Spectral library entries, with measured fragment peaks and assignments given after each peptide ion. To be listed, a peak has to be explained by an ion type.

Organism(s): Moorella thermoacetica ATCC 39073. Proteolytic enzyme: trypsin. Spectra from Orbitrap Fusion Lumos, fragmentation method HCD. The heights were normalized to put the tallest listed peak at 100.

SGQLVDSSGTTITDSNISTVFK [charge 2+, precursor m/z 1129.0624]
(129.102 16%) y1-H2O+, (145.061 13%) b2+, (186.087 8%) int(GQ), (273.119 100%) b3+, (294.181 21%) y2+,
(358.210 10%) a4+, (368.194 13%) b4-H2O+, (386.204 76%) b4+, (393.251 9%) y3+, (457.280 10%) a5+,
(485.274 12%) b5+, (494.297 15%) y4+, (581.330 26%) y5+, (895.486 34%) y8+, (1010.511 14%) y9+,
(1111.566 48%) y10+, (1325.696 12%) y12+, (1483.767 10%) y14+, (1570.788 18%) y15+, (1772.850 50%) y17+
Match probability: 99%